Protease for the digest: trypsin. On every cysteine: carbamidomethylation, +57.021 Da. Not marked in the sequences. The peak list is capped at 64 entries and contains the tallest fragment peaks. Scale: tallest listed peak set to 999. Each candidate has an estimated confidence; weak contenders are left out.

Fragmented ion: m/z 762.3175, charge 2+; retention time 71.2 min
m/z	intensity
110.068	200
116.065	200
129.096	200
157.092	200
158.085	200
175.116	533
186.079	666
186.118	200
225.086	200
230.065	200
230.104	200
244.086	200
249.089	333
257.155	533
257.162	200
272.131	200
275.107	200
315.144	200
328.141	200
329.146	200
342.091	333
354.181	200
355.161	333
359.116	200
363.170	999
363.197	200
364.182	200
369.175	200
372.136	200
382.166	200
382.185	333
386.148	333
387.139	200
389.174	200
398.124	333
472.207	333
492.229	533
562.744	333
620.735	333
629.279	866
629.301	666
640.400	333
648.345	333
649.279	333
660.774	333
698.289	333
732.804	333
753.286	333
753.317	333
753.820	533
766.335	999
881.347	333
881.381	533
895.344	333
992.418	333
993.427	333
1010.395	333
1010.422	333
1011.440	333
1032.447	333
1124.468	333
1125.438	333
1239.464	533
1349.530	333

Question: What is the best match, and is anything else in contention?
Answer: AGGVDNEDHHEGMR 0.99

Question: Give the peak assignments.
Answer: 175.116 y(1) +R | 363.170 y(3) +GM | 492.229 y(4) +E | 629.279 y(5) +H | 766.335 y(6) +H | 881.381 y(7) +D | 1010.422 y(8) +E | 1124.468 y(9) +N | 562.744 y(9)++ | 1239.464 y(10) +D | 698.289 y(12)++ +GV | 895.344 b(9) | 1032.447 b(10) +H | 1349.530 b(13) +EGM | 992.418 y(8)-H2O | 660.774 y(11)-H2O++ | 382.166 b(5)-H2O | 753.317 precursor-H2O++ | 753.820 precursor-NH3++ | 329.146 internal-VDN | 359.116 internal-DNE | 993.427 y(8)-H2O iso1 | 1011.440 y(8) iso1

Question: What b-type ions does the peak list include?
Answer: b9, b10 and b13.

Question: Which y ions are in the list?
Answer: y1, y3, y4, y5, y6, y7, y8, y9, y10 and y12.

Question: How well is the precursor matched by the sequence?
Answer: Referenced to the computed m/z of 762.3182, the error is -1.0 ppm.

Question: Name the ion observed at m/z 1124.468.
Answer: The ion y(9) accounts for m/z 1124.468: the last 9 residues (NEDHHEGMR), charge 1+.